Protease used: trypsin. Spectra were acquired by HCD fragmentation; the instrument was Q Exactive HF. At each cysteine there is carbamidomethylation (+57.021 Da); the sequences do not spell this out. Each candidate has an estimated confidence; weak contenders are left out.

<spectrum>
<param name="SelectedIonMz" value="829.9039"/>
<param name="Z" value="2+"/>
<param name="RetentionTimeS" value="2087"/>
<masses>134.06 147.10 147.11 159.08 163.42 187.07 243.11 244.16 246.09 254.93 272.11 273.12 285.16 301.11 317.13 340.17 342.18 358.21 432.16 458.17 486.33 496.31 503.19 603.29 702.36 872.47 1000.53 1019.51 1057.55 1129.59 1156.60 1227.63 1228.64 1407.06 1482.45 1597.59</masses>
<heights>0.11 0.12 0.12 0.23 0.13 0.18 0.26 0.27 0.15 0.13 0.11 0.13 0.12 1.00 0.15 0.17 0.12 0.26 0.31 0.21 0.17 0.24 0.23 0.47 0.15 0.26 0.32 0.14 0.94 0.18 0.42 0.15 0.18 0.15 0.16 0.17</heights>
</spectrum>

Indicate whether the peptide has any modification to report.
The answer is no.

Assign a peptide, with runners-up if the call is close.
DANMAVGGAGIVGGMNPK
Probability correct: 99%

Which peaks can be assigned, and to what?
{"301.11": "b(3)", "1057.55": "y(12)", "603.29": "y(6)", "1000.53": "y(11)", "432.16": "b(4)", "244.16": "y(2)", "243.11": "internal-GGAG", "872.47": "y(9)", "358.21": "y(3)", "503.19": "b(5)", "159.08": "a(2)", "187.07": "b(2)", "246.09": "internal-NM", "702.36": "y(7)", "317.13": "internal-ANM", "273.12": "a(3)", "147.11": "y(1)", "285.16": "internal-AVGG"}

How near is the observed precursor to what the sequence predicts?
Since the calculated m/z is 829.9031, the error works out to +1.0 ppm.

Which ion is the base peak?
The peak at m/z 301.11 is the ion b(3), which here means the first 3 residues (DAN), charge 1+.